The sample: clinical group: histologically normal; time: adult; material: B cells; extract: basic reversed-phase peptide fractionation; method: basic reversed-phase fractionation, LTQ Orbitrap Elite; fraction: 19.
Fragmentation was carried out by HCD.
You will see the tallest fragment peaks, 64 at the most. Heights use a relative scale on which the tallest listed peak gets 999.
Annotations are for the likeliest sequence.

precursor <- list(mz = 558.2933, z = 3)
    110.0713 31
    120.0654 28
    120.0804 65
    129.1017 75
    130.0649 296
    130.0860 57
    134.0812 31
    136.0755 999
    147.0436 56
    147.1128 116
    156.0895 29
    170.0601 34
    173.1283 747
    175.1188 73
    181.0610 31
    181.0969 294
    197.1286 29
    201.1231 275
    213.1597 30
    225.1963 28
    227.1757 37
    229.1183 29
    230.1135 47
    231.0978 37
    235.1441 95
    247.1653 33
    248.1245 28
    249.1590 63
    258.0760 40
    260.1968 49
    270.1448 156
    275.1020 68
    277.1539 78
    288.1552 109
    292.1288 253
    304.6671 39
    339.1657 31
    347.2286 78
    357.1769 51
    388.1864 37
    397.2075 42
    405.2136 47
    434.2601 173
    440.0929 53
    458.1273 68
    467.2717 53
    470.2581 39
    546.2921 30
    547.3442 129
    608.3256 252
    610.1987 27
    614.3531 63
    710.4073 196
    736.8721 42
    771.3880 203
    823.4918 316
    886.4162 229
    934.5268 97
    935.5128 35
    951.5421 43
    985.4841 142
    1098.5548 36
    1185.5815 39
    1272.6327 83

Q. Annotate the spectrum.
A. 175.1188 is y1 | 608.3256 is y5 | 304.6671 is y5++ | 771.3880 is y6 | 886.4162 is y7 | 985.4841 is y8 | 1272.6327 is y11 | 736.8721 is y13++ | 201.1231 is b2 | 288.1552 is b3 | 270.1448 is b3-H2O | 470.2581 is b5-H2O | 173.1283 is a2 | 213.1597 is internal-LV | 110.0713 is imm. H | 136.0755 is imm. Y

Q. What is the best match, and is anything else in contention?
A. TVSLSSLVDYPHQAR 0.99

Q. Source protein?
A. Rho GTPase-activating protein 45 (ARHGAP45, Q92619), residues 947 to 961.